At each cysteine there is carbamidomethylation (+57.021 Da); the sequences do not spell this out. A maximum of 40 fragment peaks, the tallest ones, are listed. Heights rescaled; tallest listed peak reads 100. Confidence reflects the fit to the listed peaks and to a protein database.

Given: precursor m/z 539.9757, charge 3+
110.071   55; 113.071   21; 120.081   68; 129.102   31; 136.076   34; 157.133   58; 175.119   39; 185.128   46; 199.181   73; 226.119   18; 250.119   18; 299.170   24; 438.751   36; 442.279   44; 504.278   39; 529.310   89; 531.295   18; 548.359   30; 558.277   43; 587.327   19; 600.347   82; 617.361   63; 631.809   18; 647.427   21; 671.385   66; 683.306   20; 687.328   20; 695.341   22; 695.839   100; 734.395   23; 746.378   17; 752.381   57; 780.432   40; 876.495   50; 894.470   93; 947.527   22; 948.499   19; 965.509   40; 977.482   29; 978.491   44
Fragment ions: 175.119 is y1, 442.279 is y4, 529.310 is y5, 600.347 is y6, 671.385 is y7, 185.128 is b2, 548.359 is b5, 647.427 is b6, 876.495 is b8, 438.751 is b8++, 947.527 is b9, 157.133 is a2, 110.071 is H immonium
Peptide: ALHILVNN[Deamidated]AAASGLPR (0.65) or ALHILVN[Deamidated]NAAASGLPR (0.30)
Same sequence; the site is what is uncertain.
Neutral mass: 1616.905 Da

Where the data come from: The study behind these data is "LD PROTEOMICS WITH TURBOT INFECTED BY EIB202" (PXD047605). The sample was prepared from Scophthalmus maximus. The sample: material: liver lipid droplets; time: 48 hours post-injection; treatment: PBS injection (control). Digestion enzyme: trypsin. Instrument = Q Exactive HF; fragmentation = HCD.